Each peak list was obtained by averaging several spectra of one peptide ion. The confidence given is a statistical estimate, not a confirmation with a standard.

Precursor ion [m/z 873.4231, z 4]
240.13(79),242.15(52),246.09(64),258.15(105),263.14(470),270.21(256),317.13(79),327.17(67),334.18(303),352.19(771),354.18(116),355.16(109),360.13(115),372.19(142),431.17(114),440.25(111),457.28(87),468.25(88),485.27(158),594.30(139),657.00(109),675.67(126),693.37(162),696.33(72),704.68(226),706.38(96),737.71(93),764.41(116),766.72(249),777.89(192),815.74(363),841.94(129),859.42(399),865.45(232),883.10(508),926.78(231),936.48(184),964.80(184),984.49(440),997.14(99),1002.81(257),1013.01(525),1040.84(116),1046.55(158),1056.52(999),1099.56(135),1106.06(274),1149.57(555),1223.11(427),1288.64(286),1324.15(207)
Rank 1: GISNLNNMAMFSVSGPGMKGMVGMAARVFAAMSR (confidence 90%)
Calculated mass: 3489.6634 Da
Matched intensity: 72%
Species: Escherichia coli
Fragment annotation: 1056.52 = y21++ | 1149.57 = y23++ | 1013.01 = y20++ | 883.10 = y26+++ | 984.49 = y19++ | 1223.11 = y24++ | 859.42 = y25+++ | 815.74 = y24+++ | 334.18 = int(FSV) | 1288.64 = y25++ | 1106.06 = y22++ | 1002.81 = y29+++ | 766.72 = y23+++ | 926.78 = y27+++ | 704.68 = y21+++ | 1324.15 = y26++ | 777.89 = y15++ | 964.80 = y28+++ | 485.27 = b5 | 372.19 = b4 | 841.94 = y16++ | 675.67 = y20+++ | 354.18 = b4-H2O | 360.13 = int(NNM) | 431.17 = int(NNMA) | 355.16 = b4-NH3 | 258.15 = b3 | 737.71 = y22+++ | 468.25 = b5-NH3 | 457.28 = a5 | 240.13 = b3-H2O | 317.13 = int(NMA) | 696.33 = b7-NH3 | 246.09 = int(NM)

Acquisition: Species of origin: Escherichia coli. MS/MS fragmentation: HCD.